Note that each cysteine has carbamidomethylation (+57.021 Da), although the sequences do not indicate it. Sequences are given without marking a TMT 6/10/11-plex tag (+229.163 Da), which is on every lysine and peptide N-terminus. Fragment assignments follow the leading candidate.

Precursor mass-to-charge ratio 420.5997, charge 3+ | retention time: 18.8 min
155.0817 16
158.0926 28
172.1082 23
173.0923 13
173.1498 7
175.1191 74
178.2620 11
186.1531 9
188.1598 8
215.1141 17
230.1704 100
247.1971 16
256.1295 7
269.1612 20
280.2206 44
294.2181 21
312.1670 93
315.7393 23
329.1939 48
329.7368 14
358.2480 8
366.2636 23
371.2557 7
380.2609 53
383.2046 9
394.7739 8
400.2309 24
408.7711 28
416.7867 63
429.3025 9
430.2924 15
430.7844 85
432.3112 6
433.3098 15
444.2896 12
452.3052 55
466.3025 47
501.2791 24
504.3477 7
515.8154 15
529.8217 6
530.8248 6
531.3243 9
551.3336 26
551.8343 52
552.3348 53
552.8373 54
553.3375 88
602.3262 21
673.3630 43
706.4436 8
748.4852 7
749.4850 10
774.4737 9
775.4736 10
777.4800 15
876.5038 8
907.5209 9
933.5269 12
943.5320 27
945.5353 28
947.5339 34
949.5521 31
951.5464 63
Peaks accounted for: 175.12 [y1], 329.19 [y3], 400.23 [y4], 501.28 [y5], 602.33 [y6], 673.36 [y7], 294.22 [b1²⁺], 329.74 [b2²⁺], 380.26 [b3²⁺], 430.78 [b4²⁺], 466.30 [b5²⁺], 158.09 [y1-NH3], 215.11 [y2-NH3], 312.17 [y3-NH3], 383.20 [y4-NH3], 371.26 [b3-H2O²⁺], 230.17 [whole tag]
Putative peptide: KATTAPGR (firm, 99%)
Modifications: only the fixed ones
Molecular formula: C49[13C]8H100N14[15N]2O15
Mass error: +0.8 ppm
Backbone bonds with an ion: 6 of 7
Residues whose order the peaks leave open: P6-G7

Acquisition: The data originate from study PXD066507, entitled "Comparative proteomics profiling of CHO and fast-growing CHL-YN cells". Sample origin: Cricetulus griseus. Conditions of this sample: tmt channels: CHO-K1-IgG cells, CHL-YN-IgG cells, lung tissue (triplicates); fraction: 12. Protease for the digest: trypsin. Peptides were fragmented with HCD and the spectra were recorded on Orbitrap Fusion Lumos.